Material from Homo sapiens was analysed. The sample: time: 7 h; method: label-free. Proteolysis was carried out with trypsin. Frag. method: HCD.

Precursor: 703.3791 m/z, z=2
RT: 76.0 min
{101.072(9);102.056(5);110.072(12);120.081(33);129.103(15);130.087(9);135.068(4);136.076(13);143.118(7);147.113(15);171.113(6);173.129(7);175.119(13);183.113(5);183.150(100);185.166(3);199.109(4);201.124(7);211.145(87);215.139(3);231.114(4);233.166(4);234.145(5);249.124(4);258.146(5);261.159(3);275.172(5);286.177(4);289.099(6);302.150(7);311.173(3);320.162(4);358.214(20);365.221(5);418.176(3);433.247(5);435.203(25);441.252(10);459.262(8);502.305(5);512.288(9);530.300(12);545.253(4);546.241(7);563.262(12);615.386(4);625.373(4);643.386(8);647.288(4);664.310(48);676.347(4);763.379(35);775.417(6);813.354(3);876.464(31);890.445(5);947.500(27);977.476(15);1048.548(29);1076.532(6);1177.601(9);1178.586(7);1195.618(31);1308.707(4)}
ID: PLFTALVTQC(cam)QK
Confidence: confident, 99%
Not ruled out: -
Mods: carbamidomethylation on C10
Elemental formula: C63H104N16O18S
Theoretical neutral mass: 1404.7435 Da
Mass error: +0.1 ppm
Cleavages seen: 11 of 11
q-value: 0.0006
From protein: NAD(P)H-hydrate epimerase (NAXE, Q8NCW5)
Organism: Homo sapiens
Order taken from the database: none
Peak identities:
* 183.150 = a2
* 211.145 = b2
* 664.310 = y5
* 763.379 = y6
* 120.081 = imm(F)
* 1195.618 = y10
* 876.464 = y7
* 1048.548 = y9
* 947.500 = y8
* 435.203 = y3
* 358.214 = b3
* 129.103 = y1-H2O
* 147.113 = y1
* 530.300 = b5
* 563.262 = y4
* 441.252 = b4-H2O
* 130.087 = y1-NH3
* 512.288 = b5-H2O
* 101.072 = imm(Q)
* 1177.601 = y10-H2O
* 459.262 = b4
* 643.386 = b6
* 201.124 = VT internal
* 173.129 = VT-CO internal
* 546.241 = y4-NH3
* 1178.586 = y10-NH3
* 302.150 = FTA-H2O internal
* 289.099 = QC(cam) internal
* 502.305 = a5
* 258.146 = y2-NH3
* 433.247 = LFTA internal
* 275.172 = y2
* 183.113 = VT-H2O internal
* 249.124 = FT internal
* 1308.707 = y11
* 545.253 = y4-H2O
* 231.114 = FT-H2O internal
* 647.288 = y5-NH3
* 625.373 = b6-H2O
* 233.166 = LF-CO internal
* 615.386 = a6
* 286.177 = TAL internal
* 320.162 = FTA internal
* 418.176 = y3-NH3
* 261.159 = LF internal